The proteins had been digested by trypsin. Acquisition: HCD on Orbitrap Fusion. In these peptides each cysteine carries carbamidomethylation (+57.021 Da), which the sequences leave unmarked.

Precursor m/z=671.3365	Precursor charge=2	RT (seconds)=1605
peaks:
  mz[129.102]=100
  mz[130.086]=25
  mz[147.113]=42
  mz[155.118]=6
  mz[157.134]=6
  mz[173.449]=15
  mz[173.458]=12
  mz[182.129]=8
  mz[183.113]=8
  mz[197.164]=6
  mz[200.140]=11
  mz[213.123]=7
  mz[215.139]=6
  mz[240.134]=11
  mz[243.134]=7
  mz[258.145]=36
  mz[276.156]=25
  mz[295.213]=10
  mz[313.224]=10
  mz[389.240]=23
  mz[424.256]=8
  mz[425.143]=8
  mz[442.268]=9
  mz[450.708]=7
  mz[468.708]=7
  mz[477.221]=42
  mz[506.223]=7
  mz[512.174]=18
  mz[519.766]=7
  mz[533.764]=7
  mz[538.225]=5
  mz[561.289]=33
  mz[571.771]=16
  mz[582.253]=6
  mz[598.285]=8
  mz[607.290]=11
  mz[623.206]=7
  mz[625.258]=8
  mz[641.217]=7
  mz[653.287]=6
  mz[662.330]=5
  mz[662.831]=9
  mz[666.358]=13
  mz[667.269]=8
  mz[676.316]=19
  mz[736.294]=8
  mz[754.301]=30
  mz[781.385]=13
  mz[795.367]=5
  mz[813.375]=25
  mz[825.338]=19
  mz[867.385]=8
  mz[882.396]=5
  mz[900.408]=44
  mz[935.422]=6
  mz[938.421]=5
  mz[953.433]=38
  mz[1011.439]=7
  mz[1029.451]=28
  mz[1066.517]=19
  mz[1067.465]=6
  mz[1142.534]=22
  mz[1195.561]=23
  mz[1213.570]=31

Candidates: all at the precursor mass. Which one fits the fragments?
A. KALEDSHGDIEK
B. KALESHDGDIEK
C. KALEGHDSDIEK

Option B.

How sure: 0.99
Interpreted peaks: 129.102 -> y(1)-H2O; 130.086 -> y(1)-NH3; 147.113 -> y(1); 182.129 -> b(2)-H2O; 183.113 -> b(2)-NH3; 200.140 -> b(2); 215.139 -> int LE-CO; 243.134 -> int LE; 258.145 -> y(2)-H2O; 276.156 -> y(2); 295.213 -> b(3)-H2O; 313.224 -> b(3); 389.240 -> y(3); 424.256 -> b(4)-H2O; 425.143 -> int HDGD; 442.268 -> b(4); 450.708 -> y(8)++; 468.708 -> b(9)-NH3++; 477.221 -> b(9)++; 506.223 -> y(9)-H2O++; 533.764 -> b(10)++; 561.289 -> y(5); 571.771 -> y(10)++; 598.285 -> b(11)++; 607.290 -> y(11)++; 662.330 -> p-H2O++; 666.358 -> b(6); 676.316 -> y(6); 781.385 -> b(7); 795.367 -> y(7)-H2O; 813.375 -> y(7); 882.396 -> y(8)-H2O; 900.408 -> y(8); 935.422 -> b(9)-H2O; 953.433 -> b(9); 1011.439 -> y(9)-H2O; 1029.451 -> y(9); 1066.517 -> b(10); 1142.534 -> y(10); 1195.561 -> b(11); 1213.570 -> y(11)